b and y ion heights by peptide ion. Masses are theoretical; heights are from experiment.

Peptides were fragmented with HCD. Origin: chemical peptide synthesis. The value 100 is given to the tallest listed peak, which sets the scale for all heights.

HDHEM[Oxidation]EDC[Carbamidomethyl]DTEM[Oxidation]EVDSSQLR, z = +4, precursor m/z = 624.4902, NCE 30
1185.357[3] b9
933.464[18] y8
910.300[5] b7
846.266[13] b13^2+
804.421[24] y7
781.745[17] b12^2+
708.227[28] b11^2+
705.353[100] y6
643.706[14] b10^2+
593.182[23] b9^2+
590.326[33] y5
535.669[5] b8^2+
503.294[11] y4
455.653[4] b7^2+
416.262[3] y3
402.714[2] y7^2+
288.203[10] y2
253.093[2] b2
175.119[11] y1

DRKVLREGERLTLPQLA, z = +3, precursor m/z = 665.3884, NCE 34
1226.674[11] y11
896.513[98] b15^2+
862.015[74] y15^2+
832.484[29] b14^2+
783.957[24] b13^2+
620.349[23] b10^2+
549.319[10] y10^2+
542.299[27] b9^2+
541.334[15] y5
499.299[16] b4
449.267[17] b7^2+
428.250[70] y4
384.746[43] b6^2+
272.135[25] b2
203.139[100] y2

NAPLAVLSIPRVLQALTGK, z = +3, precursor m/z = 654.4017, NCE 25
1282.784[1] y12
1082.668[1] y10
924.077[1] y18^2+
888.559[100] y17^2+
840.033[15] y16^2+
783.490[44] y15^2+
747.972[21] y14^2+
730.446[1] y7
698.438[21] y13^2+
679.414[1] b7
641.896[14] y12^2+
617.362[1] y6
616.380[7] b12^2+
598.380[4] y11^2+
566.330[2] b6
541.838[4] y10^2+
467.261[2] b5
396.224[1] b4
305.182[1] y3
283.140[3] b3
204.134[1] y2
186.087[13] b2
147.113[1] y1

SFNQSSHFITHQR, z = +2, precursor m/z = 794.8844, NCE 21
1112.560[67] y9
1048.485[66] b9
935.401[40] b8
801.437[58] y6
788.332[41] b7
677.834[92] y11^2+
654.368[54] y5
541.284[100] y4
440.236[42] y3
303.178[46] y2
175.119[52] y1

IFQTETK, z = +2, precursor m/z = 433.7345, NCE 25
753.378[100] y6
606.309[89] y5
478.251[30] y4
389.218[3] b3
377.193[16] y6^2+
303.658[2] y5^2+
261.160[28] b2
248.160[11] y2
147.113[8] y1

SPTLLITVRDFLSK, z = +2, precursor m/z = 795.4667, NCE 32
1443.821[8] b13
1405.841[18] y12
1356.789[27] b12
1304.794[21] y11
1243.704[15] b11
1191.710[79] y10
1096.636[17] b10
1078.625[100] y9
981.609[3] b9
965.541[73] y8
864.494[16] y7
765.425[12] y6
751.951[18] y13^2+
726.440[4] b7
722.414[2] b13^2+
703.424[11] y12^2+
678.898[2] b12^2+
652.900[10] y11^2+
625.392[8] b6
622.356[4] b11^2+
609.324[5] y5
596.358[7] y10^2+
548.822[5] b10^2+
512.308[39] b5
494.297[30] y4
399.224[38] b4
347.229[8] y3
286.140[34] b3
234.145[44] y2
185.092[16] b2
147.113[15] y1

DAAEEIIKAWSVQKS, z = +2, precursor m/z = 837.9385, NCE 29
1441.732[4] b13
1417.769[2] y12
1313.674[9] b12
1288.726[13] y11
1214.605[9] b11
1159.683[23] y10
1127.573[22] b10
1046.599[50] y9
941.494[44] b9
933.515[54] y8
870.457[7] b8
805.420[44] y7
785.417[5] b14^2+
780.425[19] y14^2+
744.906[28] y13^2+
742.362[34] b7
734.383[28] y6
721.370[2] b13^2+
709.388[18] y12^2+
644.867[23] y11^2+
629.278[84] b6
607.806[4] b11^2+
580.345[6] y10^2+
564.290[2] b10^2+
548.304[41] y5
523.803[1] y9^2+
516.194[100] b5
471.251[2] b9^2+
467.261[2] y8^2+
461.272[14] y4
387.151[44] b4
362.203[35] y3
258.108[48] b3
234.145[88] y2
187.071[42] b2
106.050[1] y1

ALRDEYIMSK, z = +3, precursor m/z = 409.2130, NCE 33
992.487[1] b8
861.446[4] b7
770.375[1] y6
748.362[61] b6
641.333[5] y5
585.299[100] b5
577.797[11] y9^2+
521.255[10] y8^2+
478.269[30] y4
456.257[23] b4
365.185[81] y3
341.230[5] b3
293.153[2] b5^2+
239.638[3] y4^2+
234.145[97] y2
228.632[2] b4^2+
185.128[6] b2
183.096[1] y3^2+
147.113[48] y1